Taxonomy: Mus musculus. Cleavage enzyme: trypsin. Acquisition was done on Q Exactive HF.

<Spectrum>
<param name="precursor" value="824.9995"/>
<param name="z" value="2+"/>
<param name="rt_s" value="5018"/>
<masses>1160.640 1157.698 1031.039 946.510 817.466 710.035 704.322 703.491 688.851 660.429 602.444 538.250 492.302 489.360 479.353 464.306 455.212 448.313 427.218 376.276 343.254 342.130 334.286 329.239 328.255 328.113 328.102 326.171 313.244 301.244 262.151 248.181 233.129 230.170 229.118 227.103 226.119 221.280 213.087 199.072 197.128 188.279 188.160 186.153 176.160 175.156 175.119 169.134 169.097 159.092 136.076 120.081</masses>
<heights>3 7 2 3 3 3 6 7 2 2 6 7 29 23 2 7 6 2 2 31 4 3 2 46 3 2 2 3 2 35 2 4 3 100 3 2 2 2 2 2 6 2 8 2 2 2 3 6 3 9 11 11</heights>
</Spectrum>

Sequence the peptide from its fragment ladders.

Neutral mass 1647.984 Da (precursor m/z 824.9995, 2+).

Stepping through the y ions from the C-terminus, beginning from water plus a proton (19.018):
y1 376.276: +357.258 = K(+229.16)
y2 489.360: +113.084 = L/I
y3 602.444: +113.084 = L/I
y4 703.491: +101.047 = T
y? 1157.698: +454.207 = residues left unassigned
Spacing between the final y ion and MH+: 491.29 = possibly V + Y, after taking off the terminal +229.16 (order not shown)

b ions in order from the N-terminus, measured from a proton (1.007):
b1 329.239: +328.232 = V with the terminal +229.16
b2 492.302: +163.063 = Y
b? 817.466: +325.164 = residues left unassigned
b? 946.510: +129.044 = E
b? 1160.640: +214.130 = possibly L/I + T (order not shown)
The whole peptide (MH+ - H2O) lies 470.34 above the last b ion, matching possibly K(+229.16) + L/I (order not shown)

These steps get as far as [TMT6plex]-VY<gap 325.164>ETLLK[TMT6plex], leaving the gaps open. Mass does not tell L from I, so L stands for either.

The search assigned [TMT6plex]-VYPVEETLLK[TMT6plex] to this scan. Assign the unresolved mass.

- PVE: calculated 325.164, observed 325.164
Total: 1647.985 Da calculated, 1647.984 Da from the precursor.

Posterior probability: 99%
Identified fragments: 136.076 [Y immonium], 169.134 [PV-CO internal], 197.128 [PV internal], 229.118 [VE internal], 230.170 [whole tag], 301.244 [a1], 326.171 [PVE internal], 329.239 [b1], 376.276 [y1], 455.212 [PVEE internal], 464.306 [a2], 489.360 [y2], 492.302 [b2], 602.444 [y3], 703.491 [y4], 817.466 [b5], 946.510 [b6], 1157.698 [y8], 1160.640 [b8]